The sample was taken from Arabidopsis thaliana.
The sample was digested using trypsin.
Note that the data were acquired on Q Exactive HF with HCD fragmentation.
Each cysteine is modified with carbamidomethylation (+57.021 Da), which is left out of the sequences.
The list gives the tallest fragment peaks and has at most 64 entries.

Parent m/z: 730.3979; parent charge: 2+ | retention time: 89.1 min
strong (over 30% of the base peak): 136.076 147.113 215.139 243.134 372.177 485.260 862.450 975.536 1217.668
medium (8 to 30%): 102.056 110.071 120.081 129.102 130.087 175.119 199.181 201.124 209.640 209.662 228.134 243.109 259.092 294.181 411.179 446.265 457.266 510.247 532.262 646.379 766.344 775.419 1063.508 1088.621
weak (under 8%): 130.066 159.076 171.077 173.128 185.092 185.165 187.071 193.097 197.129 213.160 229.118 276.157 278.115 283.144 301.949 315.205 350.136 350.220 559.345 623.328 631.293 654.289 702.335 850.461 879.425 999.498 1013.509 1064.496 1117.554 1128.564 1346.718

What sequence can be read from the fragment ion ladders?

The 2+ precursor ion, m/z 730.3979, has neutral mass 1458.781 Da.

Start at 19.018 (water plus a proton) and follow the y series from the C-terminus:
y1 147.113: +128.095 = K
y2 276.157: +129.044 = E
y4 446.265: +170.108 = maybe A + V, or G + L/I; order not shown
y5 559.345: +113.080 = L/I
y6 646.379: +87.034 = S
y7 775.419: +129.040 = E
y8 862.450: +87.031 = S
y9 975.536: +113.086 = L/I
y10 1088.621: +113.085 = L/I
y11 1217.668: +129.047 = E
y12 1346.718: +129.050 = E
Difference between MH+ and the last y ion: 113.07 = L/I

The b-ion series, read from the N-terminus, with a start of 1.007 (one proton):
b2 243.134: +242.127 = maybe E + L/I, or K + N; order not shown
b3 372.177: +129.043 = E
b4 485.260: +113.083 = L/I

What the steps support is LEELLSESL(170.108 Da)EK; they leave the rest open. Leu and Ile weigh the same, so both are written L.

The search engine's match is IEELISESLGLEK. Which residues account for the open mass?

Gap 170.108 -> GL (170.106)
Total: 1458.782 Da calculated, 1458.781 Da from the precursor.

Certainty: almost certain
Peaks accounted for: {"102.056": "Imm-E", "129.102": "y1-H2O", "130.087": "y1-NH3", "147.113": "y1", "173.128": "int. IS-CO", "201.124": "int. IS", "215.139": "a2", "243.134": "b2", "259.092": "int. EE", "276.157": "y2", "372.177": "b3", "446.265": "y4", "457.266": "a4", "485.260": "b4", "559.345": "y5", "646.379": "y6", "775.419": "y7", "862.450": "y8", "975.536": "y9", "1088.621": "y10", "1217.668": "y11", "1346.718": "y12"}